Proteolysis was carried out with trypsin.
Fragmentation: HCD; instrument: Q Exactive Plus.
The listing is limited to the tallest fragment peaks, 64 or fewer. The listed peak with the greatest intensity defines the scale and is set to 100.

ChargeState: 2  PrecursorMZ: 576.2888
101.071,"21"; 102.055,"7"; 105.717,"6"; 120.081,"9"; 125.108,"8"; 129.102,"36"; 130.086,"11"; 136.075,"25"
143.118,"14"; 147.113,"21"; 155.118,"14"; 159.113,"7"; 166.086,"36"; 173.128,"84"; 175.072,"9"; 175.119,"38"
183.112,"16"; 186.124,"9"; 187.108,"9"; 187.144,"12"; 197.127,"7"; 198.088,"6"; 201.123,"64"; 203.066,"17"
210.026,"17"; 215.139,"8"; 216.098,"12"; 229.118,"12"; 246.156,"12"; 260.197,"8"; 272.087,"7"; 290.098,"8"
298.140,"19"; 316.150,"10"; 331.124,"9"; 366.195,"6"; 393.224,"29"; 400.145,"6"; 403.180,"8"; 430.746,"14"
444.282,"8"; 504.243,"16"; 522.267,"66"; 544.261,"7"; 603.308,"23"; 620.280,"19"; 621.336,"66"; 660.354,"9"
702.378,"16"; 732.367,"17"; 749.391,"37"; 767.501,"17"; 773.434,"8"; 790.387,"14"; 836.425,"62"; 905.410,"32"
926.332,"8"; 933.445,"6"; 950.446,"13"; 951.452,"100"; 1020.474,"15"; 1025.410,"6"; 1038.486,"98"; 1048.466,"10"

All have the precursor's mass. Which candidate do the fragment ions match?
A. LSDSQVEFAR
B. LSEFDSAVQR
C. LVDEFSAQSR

A

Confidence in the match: 99%
Annotated peaks: 175.119 (y1), 246.156 (y2), 393.224 (y3), 522.267 (y4), 621.336 (y5), 749.391 (y6), 836.425 (y7), 951.452 (y8), 1038.486 (y9), 201.123 (b2), 316.150 (b3), 403.180 (b4), 732.367 (y6-NH3), 366.195 (y6-H2O++), 933.445 (y8-H2O), 1020.474 (y9-H2O), 183.112 (b2-H2O), 298.140 (b3-H2O), 173.128 (a2), 175.072 (internal SD-CO), 198.088 (internal SQ-H2O), 203.066 (internal SD), 216.098 (internal SQ), 229.118 (internal VE), 272.087 (internal SDS-H2O), 290.098 (internal SDS), 331.124 (internal DSQ), 504.243 (internal QVEF), 101.071 (Imm-Q), 102.055 (Imm-E), 120.081 (Imm-F)